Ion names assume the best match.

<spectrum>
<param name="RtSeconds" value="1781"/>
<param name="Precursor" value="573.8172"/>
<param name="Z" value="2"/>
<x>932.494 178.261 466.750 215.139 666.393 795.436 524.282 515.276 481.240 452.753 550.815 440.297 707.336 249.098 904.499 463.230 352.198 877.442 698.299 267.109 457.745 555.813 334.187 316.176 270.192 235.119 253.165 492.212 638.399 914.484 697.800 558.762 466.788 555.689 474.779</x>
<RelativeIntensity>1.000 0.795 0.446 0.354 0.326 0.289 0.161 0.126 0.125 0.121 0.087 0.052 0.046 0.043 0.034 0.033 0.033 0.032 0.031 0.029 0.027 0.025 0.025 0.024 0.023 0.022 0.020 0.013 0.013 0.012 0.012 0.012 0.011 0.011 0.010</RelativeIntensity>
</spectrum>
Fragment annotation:
mz,ion
215.14,y2
352.20,y3
481.24,y4
707.34,y6
877.44,y8
270.19,b2
440.30,b4
666.39,b6
795.44,b7
932.49,b8
466.75,b8^2+
515.28,b9^2+
334.19,y3-H2O
463.23,y4-H2O
253.17,b2-NH3
914.48,b8-H2O
457.75,b8-H2O^2+
638.40,a6
904.50,a8
235.12,int HP
249.10,int EH-H2O
267.11,int EH
Call: LRVAPEEHPV
Confidence: very high, 99%
Mods: none
Theoretical neutral mass: 1145.6193 Da
Matched intensity: 70%
Backbone bonds with an ion: 6 of 9
Residues whose order the peaks leave open: L1-R2, V3-A4, P5-E6

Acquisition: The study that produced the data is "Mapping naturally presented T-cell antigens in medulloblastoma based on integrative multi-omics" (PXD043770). Origin (species): Homo sapiens. The sample: material: brain tumor tissue; clinical group: medulloblastoma; extract: HLA class I immunoprecipitation (W6/32). The peptides were analyzed without enzymatic digestion. Fragmentation: CID; instrument: Orbitrap Fusion Lumos.